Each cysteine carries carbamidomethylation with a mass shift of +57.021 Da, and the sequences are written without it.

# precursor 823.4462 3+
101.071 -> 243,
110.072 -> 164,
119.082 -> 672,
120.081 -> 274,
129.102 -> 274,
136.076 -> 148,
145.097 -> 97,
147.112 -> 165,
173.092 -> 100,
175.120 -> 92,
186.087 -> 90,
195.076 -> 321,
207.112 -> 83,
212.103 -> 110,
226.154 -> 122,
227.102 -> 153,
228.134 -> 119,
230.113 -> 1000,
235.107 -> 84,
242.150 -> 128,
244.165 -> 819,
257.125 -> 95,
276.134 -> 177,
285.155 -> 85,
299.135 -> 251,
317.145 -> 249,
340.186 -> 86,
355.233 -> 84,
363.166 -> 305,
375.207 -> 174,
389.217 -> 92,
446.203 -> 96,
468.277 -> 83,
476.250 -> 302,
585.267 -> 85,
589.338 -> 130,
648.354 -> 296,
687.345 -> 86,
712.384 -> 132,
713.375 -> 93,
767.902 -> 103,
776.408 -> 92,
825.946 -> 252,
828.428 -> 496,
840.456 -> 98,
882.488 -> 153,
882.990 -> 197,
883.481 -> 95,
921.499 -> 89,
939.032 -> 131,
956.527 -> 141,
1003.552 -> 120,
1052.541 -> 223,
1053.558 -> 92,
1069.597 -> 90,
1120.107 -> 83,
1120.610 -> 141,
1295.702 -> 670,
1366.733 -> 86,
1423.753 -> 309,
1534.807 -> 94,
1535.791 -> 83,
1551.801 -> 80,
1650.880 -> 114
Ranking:
1. TQSFQLIVQGAPELKPNEIMPK (confidence 99%)
PTMs: none; Molecular formula: C111H182N28O33S; Monoisotopic mass: 2467.3145 Da; Precursor error: +0.9 ppm; Matched intensity: 78%; Bonds covered: 15 of 21; Species: Mus musculus; Observed mass: 2467.317 Da; Residues whose order the peaks leave open: T1-Q2, F4-Q5, P12-E13, P16-I19
Ion assignments:
y1: 147.112
y2: 244.165
y3: 375.207
y7: 828.428
y8: 956.527
y9: 1069.597
y11: 1295.702
y11(2+): 648.354
y12: 1366.733
y13: 1423.753
y13(2+): 712.384
y14: 1551.801
y14(2+): 776.408
y15: 1650.880
y15(2+): 825.946
y16(2+): 882.488
y17(2+): 939.032
y20(2+): 1120.107
b2: 230.113
b3: 317.145
y1-18: 129.102
y2-18: 226.154
y14-17: 1534.807
y14-17(2+): 767.902
b2-18: 212.103
b3-18: 299.135
b4-18: 446.203
b6-18: 687.345
int(QG): 186.087
int(SF-28): 207.112
int(PE): 227.102
int(VQ): 228.134
int(SF): 235.107
int(QL): 242.150
int(QGA): 257.125
int(FQ): 276.134
int(VQG): 285.155
int(PEL): 340.186
int(QLI): 355.233
int(QSF): 363.166
int(FQL): 389.217
int(SFQL): 476.250
int(PNEIM): 585.267
immonium Q: 101.071
immonium F: 120.081
y16(2+) M+1: 882.990
y20(2+) M+1: 1120.610

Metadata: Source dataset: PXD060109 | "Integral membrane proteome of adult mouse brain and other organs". Species sampled: Mus musculus. Recorded for this sample: genotype: wild type; material: lung; extract: integral membrane fraction (carbonate-extracted); time: adult. Enzymatic digestion was performed using trypsin.